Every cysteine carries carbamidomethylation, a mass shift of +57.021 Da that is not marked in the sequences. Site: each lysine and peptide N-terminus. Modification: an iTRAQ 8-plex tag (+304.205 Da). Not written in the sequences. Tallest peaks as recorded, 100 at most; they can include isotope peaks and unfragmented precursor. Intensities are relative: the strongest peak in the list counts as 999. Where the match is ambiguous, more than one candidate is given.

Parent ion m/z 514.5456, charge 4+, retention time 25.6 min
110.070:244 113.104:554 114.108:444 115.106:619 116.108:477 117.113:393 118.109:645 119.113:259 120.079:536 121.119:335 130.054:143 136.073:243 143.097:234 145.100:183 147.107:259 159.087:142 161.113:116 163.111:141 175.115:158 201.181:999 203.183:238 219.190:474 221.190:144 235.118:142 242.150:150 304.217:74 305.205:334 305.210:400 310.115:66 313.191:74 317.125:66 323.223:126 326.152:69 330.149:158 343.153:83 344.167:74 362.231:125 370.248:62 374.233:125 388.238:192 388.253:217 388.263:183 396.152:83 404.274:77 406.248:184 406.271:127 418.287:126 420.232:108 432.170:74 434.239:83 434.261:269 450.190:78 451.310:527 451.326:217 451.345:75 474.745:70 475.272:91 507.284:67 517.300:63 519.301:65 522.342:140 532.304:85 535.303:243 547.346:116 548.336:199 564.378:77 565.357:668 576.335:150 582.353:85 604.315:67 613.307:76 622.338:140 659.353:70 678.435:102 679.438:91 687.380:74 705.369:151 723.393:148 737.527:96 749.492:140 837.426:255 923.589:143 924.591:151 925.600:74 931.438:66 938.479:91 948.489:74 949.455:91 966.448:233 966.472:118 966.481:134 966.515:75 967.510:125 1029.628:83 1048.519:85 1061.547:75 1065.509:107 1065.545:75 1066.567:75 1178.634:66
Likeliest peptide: TESTNEVLQAINK
Certainty: high, 99%
Elemental formula: C74[13C]14H151N23[15N]2O30
Mass error: +3.1 ppm
Matched intensity: 37%
Bonds covered: 11 of 12
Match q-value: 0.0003
Marked peaks: 565.357 = y2; 118.109 = reporter; 115.106 = reporter; 113.104 = reporter; 116.108 = reporter; 114.108 = reporter; 117.113 = reporter; 121.119 = reporter; 119.113 = reporter; 837.426 = b5; 535.303 = b2; 451.326 = y1; 548.336 = y2-NH3; 705.369 = b4-H2O; 723.393 = b4; 749.492 = y4; 622.338 = b3; 966.472 = b6; 678.435 = y3; 949.455 = b6-NH3; 679.438 = y3 isotope; 938.479 = a6; 1048.519 = b7-NH3; 1065.545 = b7; 604.315 = b3-H2O; 1178.634 = b8; 517.300 = b2-H2O

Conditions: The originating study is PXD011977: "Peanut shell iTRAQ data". Sample origin: Arachis hypogaea. Recorded for this sample: run type: fraction series; material: shell; extract: high-pH reversed-phase peptide fraction; itraq channels: mixed treatment conditions. Protein digestion was performed with trypsin. The mass spectrometer was TripleTOF 5600.